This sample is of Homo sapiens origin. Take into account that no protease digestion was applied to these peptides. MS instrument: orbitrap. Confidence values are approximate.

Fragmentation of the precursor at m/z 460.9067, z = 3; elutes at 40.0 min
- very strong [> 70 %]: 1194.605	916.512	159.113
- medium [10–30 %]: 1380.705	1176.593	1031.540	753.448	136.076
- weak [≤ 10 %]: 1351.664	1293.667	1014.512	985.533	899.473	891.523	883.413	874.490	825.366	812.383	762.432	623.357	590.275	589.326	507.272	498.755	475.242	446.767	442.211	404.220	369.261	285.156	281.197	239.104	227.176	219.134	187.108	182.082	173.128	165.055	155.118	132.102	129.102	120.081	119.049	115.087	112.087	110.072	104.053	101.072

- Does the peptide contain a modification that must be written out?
  None to report.

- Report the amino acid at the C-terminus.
  The residue is tyrosine (Y).

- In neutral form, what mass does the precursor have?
  1379.698 Da, i.e. (m/z − 1.00728) × 3.

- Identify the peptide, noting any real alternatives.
  SVYDHRTRALY (confidence 99%)

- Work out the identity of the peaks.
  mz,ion
182.08,y(1)
623.36,y(5)
916.51,y(7)
1031.54,y(8)
1194.61,y(9)
1293.67,y(10)
187.11,b(2)
762.43,y(6)-NH3
1014.51,y(8)-NH3
507.27,y(8)-H2O^2+
1176.59,y(9)-H2O
159.11,a(2)
1380.71,p
110.07,imm(H)
112.09,imm(R-NH3)
136.08,imm(Y)